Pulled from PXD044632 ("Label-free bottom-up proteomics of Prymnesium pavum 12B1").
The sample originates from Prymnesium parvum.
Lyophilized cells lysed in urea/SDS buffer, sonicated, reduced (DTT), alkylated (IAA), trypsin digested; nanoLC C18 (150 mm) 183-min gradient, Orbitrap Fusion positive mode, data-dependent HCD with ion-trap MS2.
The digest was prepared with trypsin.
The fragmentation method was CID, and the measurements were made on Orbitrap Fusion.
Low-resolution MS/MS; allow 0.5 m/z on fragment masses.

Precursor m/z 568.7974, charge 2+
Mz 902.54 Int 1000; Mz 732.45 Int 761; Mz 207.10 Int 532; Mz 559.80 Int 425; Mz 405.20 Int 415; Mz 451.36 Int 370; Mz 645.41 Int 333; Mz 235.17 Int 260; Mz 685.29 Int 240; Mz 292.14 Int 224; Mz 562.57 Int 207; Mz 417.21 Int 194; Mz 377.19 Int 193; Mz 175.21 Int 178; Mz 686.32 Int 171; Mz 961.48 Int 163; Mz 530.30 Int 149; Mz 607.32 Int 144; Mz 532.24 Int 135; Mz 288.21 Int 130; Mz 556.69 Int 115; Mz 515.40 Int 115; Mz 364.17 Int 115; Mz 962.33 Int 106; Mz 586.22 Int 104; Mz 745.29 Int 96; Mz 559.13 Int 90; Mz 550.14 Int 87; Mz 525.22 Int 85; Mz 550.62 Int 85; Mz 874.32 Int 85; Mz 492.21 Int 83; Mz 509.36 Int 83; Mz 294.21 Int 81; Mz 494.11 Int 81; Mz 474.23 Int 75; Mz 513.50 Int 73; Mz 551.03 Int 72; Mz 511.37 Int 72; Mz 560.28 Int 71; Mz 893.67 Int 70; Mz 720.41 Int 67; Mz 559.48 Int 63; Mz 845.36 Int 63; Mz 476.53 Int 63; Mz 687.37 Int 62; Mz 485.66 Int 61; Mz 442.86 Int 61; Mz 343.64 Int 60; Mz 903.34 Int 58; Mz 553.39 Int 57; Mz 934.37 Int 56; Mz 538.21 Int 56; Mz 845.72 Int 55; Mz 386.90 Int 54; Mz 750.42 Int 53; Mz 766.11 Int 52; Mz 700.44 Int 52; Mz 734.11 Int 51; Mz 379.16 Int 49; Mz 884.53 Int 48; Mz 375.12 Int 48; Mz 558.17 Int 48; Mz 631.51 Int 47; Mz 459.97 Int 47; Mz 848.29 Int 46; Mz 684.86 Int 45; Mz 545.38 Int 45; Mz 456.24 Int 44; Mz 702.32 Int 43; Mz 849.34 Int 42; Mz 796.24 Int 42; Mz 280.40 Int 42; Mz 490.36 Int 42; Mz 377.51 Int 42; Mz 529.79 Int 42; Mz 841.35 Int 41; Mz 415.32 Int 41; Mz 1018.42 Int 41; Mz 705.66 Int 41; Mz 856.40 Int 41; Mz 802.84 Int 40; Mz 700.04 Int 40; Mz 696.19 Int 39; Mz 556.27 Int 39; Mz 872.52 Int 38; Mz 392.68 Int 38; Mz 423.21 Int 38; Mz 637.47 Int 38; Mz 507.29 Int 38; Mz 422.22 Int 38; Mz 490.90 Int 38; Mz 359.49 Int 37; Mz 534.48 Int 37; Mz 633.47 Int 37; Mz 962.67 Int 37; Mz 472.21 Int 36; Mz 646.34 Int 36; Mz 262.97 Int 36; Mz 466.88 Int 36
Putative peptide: SFGLSDLEIR [confident]
Mods: none | Monoisotopic mass: 1135.5873 Da | Mass error: -6.2 ppm | Matched intensity: 50% | Cleavages seen: 9 of 9 | Protein's organism: Prymnesium parvum | Measured neutral mass: 1135.580 Da | Stretches of unproven order: none
Explained peaks:
y1	175.21
a2	207.10
b2	235.17
y2	288.21
b3	292.14
a4	377.19
b4	405.20
y3	417.21
b5-H2O	474.23
b5	492.21
y9(2+)	525.22
y4	530.30
prec-H2O(2+)	559.80
b6	607.32
y5	645.41
y5 iso1	646.34
b7-H2O	702.32
b7	720.41
y6	732.45
y8-H2O	884.53
y8	902.54